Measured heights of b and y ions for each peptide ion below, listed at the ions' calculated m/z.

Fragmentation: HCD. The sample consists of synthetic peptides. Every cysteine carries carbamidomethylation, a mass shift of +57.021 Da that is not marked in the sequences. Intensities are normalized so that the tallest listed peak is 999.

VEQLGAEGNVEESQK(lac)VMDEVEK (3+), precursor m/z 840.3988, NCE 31
147.113 576 y1
229.118 364 b2
357.177 920 b3
375.224 323 y3
470.261 291 b4
504.266 432 y4
525.263 39 y8^2+
598.320 309 b6
619.293 999 y5
697.329 136 y11^2+
727.362 182 b7
750.334 797 y6
784.384 96 b8
849.402 490 y7
898.427 245 b9
997.495 312 b10
1049.518 827 y8
1146.039 90 y20^2+
1177.577 15 y9
1255.580 95 b12
1393.651 95 y11
1470.671 22 b14
1522.694 85 y12

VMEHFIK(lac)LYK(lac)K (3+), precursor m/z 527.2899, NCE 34
147.113 428 y1
231.116 65 b2
249.112 426 b4^2+
347.229 999 y2
360.159 102 b3
497.218 202 b4
510.292 868 y3
610.856 583 y8^2+
623.376 773 y4
644.286 436 b5
675.377 124 y9^2+
740.897 402 y10^2+
757.370 347 b6
823.492 621 y5
936.576 534 y6
957.486 219 b7
1083.645 679 y7
1220.704 60 y8

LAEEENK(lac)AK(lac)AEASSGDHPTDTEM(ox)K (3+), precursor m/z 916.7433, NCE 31
147.113 209 y1
185.128 999 b2
212.099 44 y3^2+
294.148 298 y2
314.171 460 b3
423.191 95 y3
443.214 345 b4
443.711 40 b7^2+
479.230 42 b8^2+
487.716 42 y8^2+
524.238 573 y4
572.256 286 b5
573.740 39 y10^2+
579.288 8 b9^2+
617.256 138 y11^2+
639.265 96 y5
660.772 180 y12^2+
696.291 41 y13^2+
740.313 156 y6
760.812 375 y14^2+
796.331 602 y15^2+
837.366 681 y7
886.415 182 b7
896.389 394 y16^2+
931.907 546 y17^2+
956.432 160 b17^2+
957.452 149 b8
974.425 462 y8
1031.965 137 y18^2+
1088.987 248 y19^2+
1112.996 15 b20^2+
1146.473 47 y10
1153.508 144 y20^2+
1157.568 169 b9
1218.029 291 y21^2+
1233.505 205 y11
1282.551 26 y22^2+
1318.069 75 y23^2+
1320.537 198 y12
1391.574 141 y13
1520.617 56 y14
1591.654 24 y15
1791.770 19 y16
1862.807 15 y17